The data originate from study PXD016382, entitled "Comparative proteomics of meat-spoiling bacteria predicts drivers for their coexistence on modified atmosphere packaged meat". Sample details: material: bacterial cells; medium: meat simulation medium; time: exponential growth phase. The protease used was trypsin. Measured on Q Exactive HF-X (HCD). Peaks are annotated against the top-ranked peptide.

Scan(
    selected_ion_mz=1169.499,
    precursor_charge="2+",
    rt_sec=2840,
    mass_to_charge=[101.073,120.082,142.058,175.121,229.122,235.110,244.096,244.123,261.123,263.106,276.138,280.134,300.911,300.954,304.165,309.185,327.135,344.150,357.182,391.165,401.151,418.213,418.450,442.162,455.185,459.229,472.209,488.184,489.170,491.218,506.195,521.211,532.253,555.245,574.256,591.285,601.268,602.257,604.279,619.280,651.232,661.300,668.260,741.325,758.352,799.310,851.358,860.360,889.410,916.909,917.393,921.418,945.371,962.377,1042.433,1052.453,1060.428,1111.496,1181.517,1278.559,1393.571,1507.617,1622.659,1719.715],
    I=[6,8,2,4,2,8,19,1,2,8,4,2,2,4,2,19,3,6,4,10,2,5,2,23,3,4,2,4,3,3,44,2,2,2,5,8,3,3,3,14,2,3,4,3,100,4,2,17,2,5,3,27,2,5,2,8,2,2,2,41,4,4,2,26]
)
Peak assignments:
175.121	y1 +R
304.165	y2 +E
418.213	y3 +N
604.279	y5 +GE
661.300	y6 +G
758.352	y7 +P
921.418	y8 +Y
1052.453	y9 +M
1278.559	y11 +PE
1622.659	y14 +DND
1719.715	y15 +P
860.360	y15²⁺
916.909	y16²⁺ +L
263.106	b2 +DF
391.165	b3 +Q
506.195	b4 +D
619.280	b5 +L
1060.428	b9
741.325	y7-NH3
851.358	y15-H2O²⁺
488.184	b4-H2O
489.170	b4-NH3
601.268	b5-H2O
602.257	b5-NH3
1042.433	b9-H2O
235.110	a2
591.285	a5
229.122	internal DL
244.096	internal QD
276.138	internal FQ
327.135	internal PDN
357.182	internal QDL
442.162	internal PDND
521.211	internal PEMY
668.260	internal PDNDPE
101.073	Imm-Q
120.082	Imm-F
Ranking:
1. DFQDLPDNDPEMYPGGENER 0.99
Mods: none; Matched intensity: 82%; Observed mass: 2336.983 Da